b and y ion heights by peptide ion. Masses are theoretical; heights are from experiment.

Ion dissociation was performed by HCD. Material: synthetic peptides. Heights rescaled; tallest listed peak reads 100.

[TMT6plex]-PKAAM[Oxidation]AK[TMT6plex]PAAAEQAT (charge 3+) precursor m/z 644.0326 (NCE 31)
120.07: 8 <y1>
191.10: 10 <y2>
263.68: 6 <b3^2>
299.20: 5 <b4^2>
319.16: 4 <y3>
372.72: 4 <b5^2>
408.24: 3 <b6^2>
455.32: 5 <b2>
526.36: 6 <b3>
586.86: 100 <b7^2>
597.39: 6 <b4>
670.91: 18 <b9^2>
706.43: 22 <b10^2>
741.95: 26 <b11^2>
758.37: 9 <y8>
806.47: 56 <b12^2>
815.46: 4 <b6>
870.50: 21 <b13^2>
906.02: 3 <b14^2>

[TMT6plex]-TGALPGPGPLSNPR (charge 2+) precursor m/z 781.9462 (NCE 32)
175.12: 2 <y1>
272.17: 9 <y2>
331.22: 10 <b1>
386.21: 2 <y3>
388.24: 7 <b2>
419.23: 1 <y8^2>
459.28: 50 <b3>
473.25: 3 <y4>
496.27: 5 <y10^2>
552.81: 1 <y11^2>
572.36: 74 <b4>
669.41: 2 <b5>
683.38: 3 <y6>
726.43: 11 <b6>
740.40: 1 <y7>
837.46: 9 <y8>
880.51: 7 <b8>
894.48: 8 <y9>
991.53: 100 <y10>
1090.65: 3 <b10>
1104.62: 12 <y11>
1175.65: 4 <y12>
1177.68: 2 <b11>
1232.67: 15 <y13>
1291.72: 6 <b12>

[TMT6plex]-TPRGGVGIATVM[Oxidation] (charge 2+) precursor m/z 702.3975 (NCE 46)
166.05: 100 <y1>
265.12: 19 <y2>
331.22: 54 <b1>
366.17: 1 <y3>
399.25: 4 <b6^2>
427.76: 62 <b7^2>
484.30: 47 <b8^2>
519.82: 41 <b9^2>
570.34: 13 <b10^2>
584.37: 10 <b3>
619.87: 1 <b11^2>
641.39: 2 <b4>
698.41: 5 <b5>
797.48: 4 <b6>
854.50: 42 <b7>
967.59: 20 <b8>
1038.63: 13 <b9>
1139.67: 5 <b10>

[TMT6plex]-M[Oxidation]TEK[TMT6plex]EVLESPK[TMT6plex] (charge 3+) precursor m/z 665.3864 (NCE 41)
237.17: 3 <y2^2>
376.28: 31 <y1>
377.21: 4 <b1>
451.28: 2 <y6^2>
473.33: 100 <y2>
478.25: 1 <b2>
482.78: 2 <b4^2>
515.80: 21 <y7^2>
547.30: 9 <b5^2>
560.36: 56 <y3>
596.84: 6 <b6^2>
607.30: 2 <b3>
653.38: 5 <b7^2>
689.40: 35 <y4>
694.43: 15 <y8^2>
717.90: 3 <b8^2>
758.95: 62 <y9^2>
761.42: 2 <b9^2>
802.49: 34 <y5>
809.48: 21 <y10^2>
901.56: 19 <y6>
1030.60: 15 <y7>

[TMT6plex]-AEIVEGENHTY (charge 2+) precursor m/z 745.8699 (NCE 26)
283.13: 5 <y2>
301.21: 3 <b1>
420.19: 11 <y3>
430.25: 7 <b2>
534.23: 6 <y4>
543.33: 8 <b3>
604.81: 70 <b9^2>
642.40: 14 <b4>
655.33: 100 <b10^2>
720.29: 8 <y6>
771.45: 20 <b5>
828.47: 7 <b6>
849.34: 3 <y7>
948.41: 2 <y8>
957.51: 24 <b7>
1061.49: 2 <y9>
1071.55: 51 <b8>
1190.53: 2 <y10>
1208.61: 3 <b9>

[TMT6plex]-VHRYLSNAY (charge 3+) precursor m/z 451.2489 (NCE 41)
182.08: 100 <y1>
233.65: 6 <b2^2>
253.12: 7 <y2>
311.70: 82 <b3^2>
329.24: 34 <b1>
393.23: 34 <b4^2>
449.78: 28 <b5^2>
466.30: 27 <b2>
493.29: 38 <b6^2>
550.31: 86 <b7^2>
585.83: 2 <b8^2>
622.40: 5 <b3>
785.46: 5 <b4>
1099.62: 9 <b7>

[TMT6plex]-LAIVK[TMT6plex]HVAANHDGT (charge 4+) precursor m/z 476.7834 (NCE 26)
374.26: 89 <b6^3>
392.68: 5 <y8^2>
407.28: 63 <b7^3>
430.96: 21 <b8^3>
454.64: 5 <b9^3>
461.21: 11 <y9^2>
492.35: 100 <b5^2>
492.65: 21 <b10^3>
527.38: 11 <b3>
538.34: 16 <b11^3>
560.88: 68 <b6^2>
576.68: 16 <b12^3>
614.25: 11 <y6>
685.29: 47 <y7>
738.48: 11 <b10^2>
784.36: 11 <y8>

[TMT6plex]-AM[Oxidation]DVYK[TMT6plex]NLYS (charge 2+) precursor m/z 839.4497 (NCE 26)
269.11: 2 <y2>
301.21: 17 <b1>
448.24: 5 <b2>
563.27: 38 <b3>
591.83: 14 <b6^2>
648.85: 24 <b7^2>
662.34: 9 <b4>
705.40: 67 <b8^2>
786.93: 100 <b9^2>
825.40: 6 <b5>
853.50: 13 <y5>
1016.56: 15 <y6>
1115.63: 40 <y7>
1230.66: 8 <y8>
1377.69: 5 <y9>

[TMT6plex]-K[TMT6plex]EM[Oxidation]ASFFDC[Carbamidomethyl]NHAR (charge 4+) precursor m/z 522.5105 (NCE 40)
175.12: 96 <y1>
192.11: 39 <y3^2>
246.16: 100 <y2>
249.13: 8 <y4^2>
294.22: 16 <b1^2>
329.15: 24 <y5^2>
358.74: 86 <b2^2>
383.21: 80 <y3>
386.66: 10 <y6^2>
432.26: 45 <b3^2>
460.20: 8 <y7^2>
467.78: 43 <b4^2>
497.26: 59 <y4>
511.29: 92 <b5^2>
533.73: 4 <y8^2>
584.83: 39 <b6^2>
587.43: 4 <b1>
657.29: 90 <y5>
715.87: 16 <b8^2>
772.32: 90 <y6>
919.38: 43 <y7>
1021.58: 2 <b5>
1066.45: 10 <y8>
1153.48: 8 <y9>
1224.52: 2 <y10>

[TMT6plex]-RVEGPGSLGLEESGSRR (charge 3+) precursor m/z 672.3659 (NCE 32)
166.11: 1 <y2^2>
175.12: 96 <y1>
193.64: 1 <b1^2>
209.63: 1 <y3^2>
238.14: 2 <y4^2>
281.66: 36 <y5^2>
307.69: 8 <b3^2>
331.22: 2 <y2>
336.21: 3 <b4^2>
346.18: 32 <y6^2>
384.73: 1 <b5^2>
386.27: 13 <b1>
410.70: 7 <y7^2>
413.24: 3 <b6^2>
456.76: 14 <b7^2>
467.24: 5 <y8^2>
475.27: 5 <y4>
485.34: 2 <b2>
495.75: 12 <y9^2>
513.30: 17 <b8^2>
541.81: 30 <b9^2>
552.29: 6 <y10^2>
562.31: 12 <y5>
595.81: 4 <y11^2>
598.35: 27 <b10^2>
614.38: 15 <b3>
662.87: 35 <b11^2>
672.85: 60 <y13^2>
691.35: 10 <y6>
701.36: 38 <y14^2>
727.40: 25 <b12^2>
765.88: 4 <y15^2>
770.91: 5 <b13^2>
799.42: 3 <b14^2>
815.41: 32 <y16^2>
820.39: 12 <y7>
825.48: 2 <b6>
842.94: 4 <b15^2>
920.99: 100 <b16^2>
933.47: 3 <y8>
990.50: 7 <y9>
1025.59: 4 <b8>
1082.62: 8 <b9>
1195.70: 2 <b10>
1324.74: 8 <b11>
1453.78: 6 <b12>

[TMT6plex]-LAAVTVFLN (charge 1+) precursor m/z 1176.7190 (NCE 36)
133.06: 2 <y1>
246.14: 1 <y2>
343.25: 32 <b1>
414.29: 57 <b2>
485.33: 100 <b3>
584.40: 71 <b4>
685.44: 80 <b5>
784.51: 30 <b6>
931.58: 18 <b7>
1044.67: 2 <b8>

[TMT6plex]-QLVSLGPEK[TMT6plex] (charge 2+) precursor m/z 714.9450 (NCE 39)
358.23: 100 <b1>
376.28: 40 <y1>
471.31: 58 <b2>
505.32: 2 <y2>
570.38: 31 <b3>
602.37: 24 <y3>
657.41: 25 <b4>
659.39: 41 <y4>
770.50: 8 <b5>
772.48: 11 <y5>
827.52: 9 <b6>
859.51: 22 <y6>
958.58: 9 <y7>
1053.61: 2 <b8>
1071.66: 7 <y8>

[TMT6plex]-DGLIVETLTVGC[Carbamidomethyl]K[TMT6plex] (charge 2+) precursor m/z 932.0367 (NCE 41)
345.20: 31 <b1>
376.28: 22 <y1>
402.22: 51 <b2>
515.30: 100 <b3>
536.31: 14 <y2>
593.33: 42 <y3>
628.39: 62 <b4>
692.40: 16 <y4>
727.46: 26 <b5>
793.44: 14 <y5>
856.50: 23 <b6>
906.53: 5 <y6>
957.55: 12 <b7>
1007.58: 6 <y7>
1070.63: 4 <b8>
1136.62: 5 <y8>
1171.68: 3 <b9>
1235.69: 3 <y9>
1348.77: 1 <y10>